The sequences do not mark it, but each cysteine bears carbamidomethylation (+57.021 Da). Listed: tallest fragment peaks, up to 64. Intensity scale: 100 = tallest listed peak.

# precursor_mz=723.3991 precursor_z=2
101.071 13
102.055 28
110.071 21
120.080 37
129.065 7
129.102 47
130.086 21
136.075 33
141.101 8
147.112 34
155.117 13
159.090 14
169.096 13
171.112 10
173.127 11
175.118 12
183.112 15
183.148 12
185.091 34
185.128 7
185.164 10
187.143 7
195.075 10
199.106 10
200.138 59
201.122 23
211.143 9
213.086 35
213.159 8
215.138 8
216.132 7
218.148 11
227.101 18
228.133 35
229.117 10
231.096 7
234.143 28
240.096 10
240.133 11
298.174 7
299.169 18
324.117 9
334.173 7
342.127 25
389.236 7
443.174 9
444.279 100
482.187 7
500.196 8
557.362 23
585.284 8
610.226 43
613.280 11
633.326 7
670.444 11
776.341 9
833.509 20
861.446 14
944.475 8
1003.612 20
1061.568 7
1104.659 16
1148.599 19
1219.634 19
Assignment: DPETGLYILPLSK (secure, 99%)
Elemental formula: C67H108N14O21
Theoretical neutral mass: 1444.7813 Da
Precursor mass error: +1.6 ppm
Bond coverage: 10 of 12
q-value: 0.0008
Neutral mass: 1444.784 Da
Assigned peaks:
E immonium 102.055
y1-H2O 129.102
y1-NH3 130.086
Y immonium 136.075
y1 147.112
internal GL 171.112
internal LS-CO 173.127
internal LS-H2O 183.112
internal LP-CO 183.148
a2 185.091
b2-H2O 195.075
internal PE-CO 199.106
internal LS 201.122
internal LP 211.143
b2 213.086
y2-H2O 216.132
internal PE 227.101
internal ET 231.096
y2 234.143
internal PLS 298.174
b3-H2O 324.117
internal GLY 334.173
b3 342.127
b4 443.174
y4 444.279
b5-H2O 482.187
b5 500.196
y5 557.362
a6 585.284
b6 613.280
y6 670.444
b7 776.341
y7 833.509
y9 1003.612
y10 1104.659

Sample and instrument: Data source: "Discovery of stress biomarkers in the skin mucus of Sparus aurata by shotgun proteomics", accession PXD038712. The material is from Sparus aurata. Sample conditions: material: skin mucus; treatment: hypoxia. Digestion enzyme: trypsin. Mass spectrometer used: Q Exactive.